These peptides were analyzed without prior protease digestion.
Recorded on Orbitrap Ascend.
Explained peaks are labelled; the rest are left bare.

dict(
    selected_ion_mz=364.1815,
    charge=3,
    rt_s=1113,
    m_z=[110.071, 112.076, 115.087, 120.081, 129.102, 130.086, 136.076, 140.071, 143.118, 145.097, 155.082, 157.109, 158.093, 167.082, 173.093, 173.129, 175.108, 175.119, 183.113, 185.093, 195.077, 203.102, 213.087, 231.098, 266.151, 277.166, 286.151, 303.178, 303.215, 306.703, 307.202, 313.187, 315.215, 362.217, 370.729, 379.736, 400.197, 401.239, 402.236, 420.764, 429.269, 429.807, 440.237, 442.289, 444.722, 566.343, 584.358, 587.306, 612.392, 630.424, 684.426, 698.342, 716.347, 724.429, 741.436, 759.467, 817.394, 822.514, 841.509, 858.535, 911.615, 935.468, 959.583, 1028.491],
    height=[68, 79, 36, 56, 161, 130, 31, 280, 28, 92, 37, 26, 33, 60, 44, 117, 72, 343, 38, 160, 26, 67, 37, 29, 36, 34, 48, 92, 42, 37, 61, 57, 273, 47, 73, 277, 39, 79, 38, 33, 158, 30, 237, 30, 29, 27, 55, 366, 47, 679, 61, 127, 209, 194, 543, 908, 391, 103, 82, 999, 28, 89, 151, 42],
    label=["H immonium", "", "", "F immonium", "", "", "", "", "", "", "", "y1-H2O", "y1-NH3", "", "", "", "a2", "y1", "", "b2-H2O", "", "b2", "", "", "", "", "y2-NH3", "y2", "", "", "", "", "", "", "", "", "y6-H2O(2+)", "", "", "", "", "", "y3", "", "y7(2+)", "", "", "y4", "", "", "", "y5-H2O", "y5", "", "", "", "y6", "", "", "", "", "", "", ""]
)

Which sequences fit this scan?
1) TTATEFHQR (0.99)

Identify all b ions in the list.
b2.

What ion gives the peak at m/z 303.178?
The ion observed at m/z 303.178 is y2. It represents the last 2 residues (QR), charge 1+.